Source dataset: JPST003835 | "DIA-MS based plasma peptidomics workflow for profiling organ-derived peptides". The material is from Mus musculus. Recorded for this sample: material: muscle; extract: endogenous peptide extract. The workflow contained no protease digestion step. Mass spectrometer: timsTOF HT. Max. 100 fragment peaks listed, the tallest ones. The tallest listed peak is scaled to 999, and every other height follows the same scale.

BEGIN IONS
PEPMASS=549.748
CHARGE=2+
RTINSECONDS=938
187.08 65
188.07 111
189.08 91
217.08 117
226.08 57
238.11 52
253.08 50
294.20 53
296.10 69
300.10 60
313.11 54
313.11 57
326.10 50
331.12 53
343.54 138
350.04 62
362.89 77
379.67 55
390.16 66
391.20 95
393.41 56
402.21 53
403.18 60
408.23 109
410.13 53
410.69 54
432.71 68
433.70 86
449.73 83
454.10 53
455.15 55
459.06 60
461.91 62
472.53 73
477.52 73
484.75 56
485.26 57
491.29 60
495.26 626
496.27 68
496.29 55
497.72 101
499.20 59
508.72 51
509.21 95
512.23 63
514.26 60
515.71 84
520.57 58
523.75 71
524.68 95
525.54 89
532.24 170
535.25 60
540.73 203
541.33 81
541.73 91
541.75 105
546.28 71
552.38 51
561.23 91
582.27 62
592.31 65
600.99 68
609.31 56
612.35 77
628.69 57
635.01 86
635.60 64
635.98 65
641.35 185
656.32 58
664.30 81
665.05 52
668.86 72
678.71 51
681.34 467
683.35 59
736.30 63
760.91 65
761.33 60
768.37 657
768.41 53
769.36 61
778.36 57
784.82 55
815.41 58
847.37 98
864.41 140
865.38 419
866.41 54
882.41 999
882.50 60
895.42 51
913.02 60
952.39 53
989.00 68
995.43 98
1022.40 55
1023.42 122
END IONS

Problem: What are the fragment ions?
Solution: 217.08 is b2, 313.11 is b3-H2O, 331.12 is b3, 391.20 is y3-NH3, 408.23 is y3, 432.71 is y7-H2O^2, 495.26 is y4, 497.72 is y8-NH3^2, 540.73 is parent-H2O^2, 664.30 is y5-NH3, 681.34 is y5, 768.37 is y6, 864.41 is y7-H2O, 865.38 is y7-NH3, 882.41 is y7, 952.39 is b8

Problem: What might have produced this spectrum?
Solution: SENSWSNFK
Conf.: 99%

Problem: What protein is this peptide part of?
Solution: Seminal vesicle secretory protein 5 (Svs5, P30933), residues 59 to 67.

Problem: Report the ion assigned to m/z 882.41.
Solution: m/z 882.41 is labelled y7, which refers to the last 7 residues (NSWSNFK), charge 1+.

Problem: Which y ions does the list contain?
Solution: y3, y4, y5, y6 and y7.

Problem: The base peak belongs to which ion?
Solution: Identity of m/z 882.41: y7 - the last 7 residues (NSWSNFK), charge 1+.